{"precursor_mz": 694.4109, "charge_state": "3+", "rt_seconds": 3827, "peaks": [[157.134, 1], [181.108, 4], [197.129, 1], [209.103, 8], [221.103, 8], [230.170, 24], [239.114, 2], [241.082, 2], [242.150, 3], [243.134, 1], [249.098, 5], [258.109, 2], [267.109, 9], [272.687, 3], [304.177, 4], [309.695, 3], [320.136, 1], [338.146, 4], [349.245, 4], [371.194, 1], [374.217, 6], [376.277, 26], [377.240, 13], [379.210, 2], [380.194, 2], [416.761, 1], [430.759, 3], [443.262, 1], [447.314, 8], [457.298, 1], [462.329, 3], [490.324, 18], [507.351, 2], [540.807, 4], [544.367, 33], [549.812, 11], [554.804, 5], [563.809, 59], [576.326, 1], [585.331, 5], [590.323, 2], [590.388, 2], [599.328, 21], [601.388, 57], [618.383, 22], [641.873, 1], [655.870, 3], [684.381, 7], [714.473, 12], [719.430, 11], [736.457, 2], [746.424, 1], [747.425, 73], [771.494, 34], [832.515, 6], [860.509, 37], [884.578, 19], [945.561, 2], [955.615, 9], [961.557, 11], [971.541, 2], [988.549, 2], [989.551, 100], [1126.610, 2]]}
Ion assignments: 181.108 internal HA-CO, 209.103 internal HA, 230.170 tag ion, 239.114 internal EH-CO, 242.150 internal IQ, 243.134 internal EI, 249.098 internal EH-H2O, 258.109 internal QE, 267.109 internal EH, 272.687 y(3)++, 320.136 internal EHA-H2O, 338.146 internal EHA, 349.245 a(1), 371.194 internal IQE, 376.277 y(1), 377.240 b(1), 379.210 internal HALG, 380.194 internal IEH, 447.314 y(2), 462.329 a(2), 490.324 b(2), 544.367 y(3), 554.804 b(7)-H2O++, 563.809 b(7)++, 590.323 b(8)-H2O++, 590.388 a(3), 599.328 b(8)++, 601.388 y(4), 618.383 b(3), 655.870 b(9)++, 684.381 b(10)++, 714.473 y(5), 719.430 a(4), 747.425 b(4), 771.494 y(6), 832.515 a(5), 860.509 b(5), 884.578 y(7), 955.615 y(8), 961.557 a(6), 971.541 b(6)-H2O, 989.551 b(6), 1126.610 b(7)
Possible sequences: {"[TMT6plex]-FIQEIEHALGLGPAK[TMT6plex]": 0.99}
Theoretical neutral mass: 2080.2087 Da
Bond coverage: 14 of 14
Species: Rattus norvegicus

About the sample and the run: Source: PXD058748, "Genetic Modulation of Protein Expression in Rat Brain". The origin of the sample is Rattus norvegicus. Proteins were cut into peptides with trypsin. Fragmentation was carried out by HCD, with Orbitrap Fusion as the instrument.